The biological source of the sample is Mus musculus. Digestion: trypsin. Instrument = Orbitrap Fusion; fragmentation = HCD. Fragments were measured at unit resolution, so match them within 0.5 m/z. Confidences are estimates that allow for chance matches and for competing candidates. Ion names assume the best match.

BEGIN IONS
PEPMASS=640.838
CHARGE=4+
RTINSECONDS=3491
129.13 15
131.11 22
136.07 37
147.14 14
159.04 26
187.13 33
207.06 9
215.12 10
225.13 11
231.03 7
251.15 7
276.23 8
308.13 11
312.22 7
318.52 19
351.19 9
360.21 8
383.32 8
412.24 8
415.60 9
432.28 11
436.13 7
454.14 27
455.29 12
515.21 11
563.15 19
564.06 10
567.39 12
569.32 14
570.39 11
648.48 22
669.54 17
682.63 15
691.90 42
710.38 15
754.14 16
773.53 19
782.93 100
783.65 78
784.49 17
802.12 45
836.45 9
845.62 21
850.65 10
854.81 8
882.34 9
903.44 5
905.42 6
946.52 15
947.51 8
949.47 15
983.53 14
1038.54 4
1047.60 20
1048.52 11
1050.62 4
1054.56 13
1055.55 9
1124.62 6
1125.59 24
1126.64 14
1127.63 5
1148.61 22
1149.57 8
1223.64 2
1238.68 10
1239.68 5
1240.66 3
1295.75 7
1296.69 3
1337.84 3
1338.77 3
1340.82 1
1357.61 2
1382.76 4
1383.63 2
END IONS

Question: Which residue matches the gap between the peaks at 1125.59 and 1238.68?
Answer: The interval measures 113.09 and matches leucine or isoleucine (L/I), residue mass 113.08.

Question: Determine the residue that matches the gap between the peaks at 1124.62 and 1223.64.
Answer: Peak-to-peak difference 99.02; matches valine (V), residue mass 99.07.

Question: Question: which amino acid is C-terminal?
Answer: Lysine, symbol K.

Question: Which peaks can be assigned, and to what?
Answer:
* 783.65 = y15++
* 454.14 = b4
* 1125.59 = y11
* 563.15 = b10++ or y11++
* 669.54 = y13++
* 754.14 = b14++
* 949.47 = y18++
* 129.13 = y1-H2O
* 147.14 = y1
* 1126.64 = y11 13C
* 983.53 = y9
* 1054.56 = y10
* 225.13 = b2
* 308.13 = b3-H2O
* 1238.68 = y12
* 207.06 = b2-H2O or y3++
* 882.34 = y8
* 1055.55 = y10 13C
* 383.32 = b7++
* 276.23 = b5++
* 412.24 = y3
* 436.13 = b4-H2O
* 1124.62 = b10
* 1239.68 = y12 13C
* 1337.84 = y13
* 1338.77 = y13 13C
* 1223.64 = b11

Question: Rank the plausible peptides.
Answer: SHTQPITTEEVVIAATLQASAHQK, 99%

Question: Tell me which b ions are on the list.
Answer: b2, b4, b5, b7, b10, b11 and b14.